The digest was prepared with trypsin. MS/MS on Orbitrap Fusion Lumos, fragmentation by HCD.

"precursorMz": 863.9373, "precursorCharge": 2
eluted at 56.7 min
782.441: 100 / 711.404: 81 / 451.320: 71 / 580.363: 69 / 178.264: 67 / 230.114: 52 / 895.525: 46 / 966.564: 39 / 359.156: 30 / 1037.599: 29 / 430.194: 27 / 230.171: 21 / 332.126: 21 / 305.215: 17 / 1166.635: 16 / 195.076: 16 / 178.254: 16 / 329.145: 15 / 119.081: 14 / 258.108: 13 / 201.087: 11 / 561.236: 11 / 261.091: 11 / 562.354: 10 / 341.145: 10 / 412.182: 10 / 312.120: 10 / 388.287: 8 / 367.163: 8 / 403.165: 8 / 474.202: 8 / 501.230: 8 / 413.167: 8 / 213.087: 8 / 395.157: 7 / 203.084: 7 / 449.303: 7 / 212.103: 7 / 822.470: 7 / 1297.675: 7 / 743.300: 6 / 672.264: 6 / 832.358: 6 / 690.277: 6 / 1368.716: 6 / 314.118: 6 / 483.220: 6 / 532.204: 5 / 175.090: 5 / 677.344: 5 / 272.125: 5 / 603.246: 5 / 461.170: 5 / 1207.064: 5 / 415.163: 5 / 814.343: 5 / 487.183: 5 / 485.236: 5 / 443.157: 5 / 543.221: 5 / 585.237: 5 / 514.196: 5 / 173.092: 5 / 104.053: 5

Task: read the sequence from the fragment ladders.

At charge 2+, a precursor m/z of 863.9373 gives a neutral mass of 1725.860 Da.

Stepping through the y ions from the C-terminus, beginning from water plus a proton (19.018):
y1 451.320: +432.302 = K(+304.21)
y2 580.363: +129.043 = E
y3 711.404: +131.041 = M
y4 782.441: +71.037 = A
y5 895.525: +113.084 = L/I
y6 966.564: +71.039 = A
y7 1037.599: +71.035 = A
y8 1166.635: +129.036 = E
y9 1297.675: +131.040 = M
y10 1368.716: +71.041 = A
Last y ion to MH+: 358.15 = a gap that this step does not resolve

b ions in order from the N-terminus, measured from a proton (1.007):
b2 230.114: +229.107 = a gap consistent with Q + T
b3 359.156: +129.042 = E
b4 430.194: +71.038 = A
b5 561.236: +131.042 = M
b6 690.277: +129.041 = E
b8 832.358: +142.081 = possibly A + A

What the steps support is [229.107]EAMEAALAMEK[TMTpro]; they leave the rest open. Each L may be isoleucine.

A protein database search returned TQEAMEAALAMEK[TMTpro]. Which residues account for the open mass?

229.107 Da is TQ, whose residues add up to 229.106.
Its calculated mass is 1725.860 Da, and the precursor gives 1725.860.

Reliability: very strong, 99%
Annotation: [(104.053, "immonium M"), (173.092, "internal EA-CO"), (175.090, "internal AM-CO"), (201.087, "internal EA"), (203.084, "internal AM"), (212.103, "b2-H2O"), (213.087, "b2-NH3"), (230.114, "b2"), (258.108, "internal QE"), (261.091, "internal ME"), (272.125, "internal EAA"), (305.215, "intact tag"), (314.118, "internal EAM-H2O"), (329.145, "internal QEA"), (332.126, "internal EAM"), (341.145, "b3-H2O"), (359.156, "b3"), (403.165, "internal AMEA"), (412.182, "b4-H2O"), (413.167, "b4-NH3"), (430.194, "b4"), (451.320, "y1"), (461.170, "internal EAME"), (543.221, "b5-H2O"), (561.236, "b5"), (562.354, "y2-H2O"), (580.363, "y2"), (672.264, "b6-H2O"), (690.277, "b6"), (711.404, "y3"), (743.300, "b7-H2O"), (782.441, "y4"), (814.343, "b8-H2O"), (832.358, "b8"), (895.525, "y5"), (966.564, "y6"), (1037.599, "y7"), (1166.635, "y8"), (1297.675, "y9"), (1368.716, "y10")]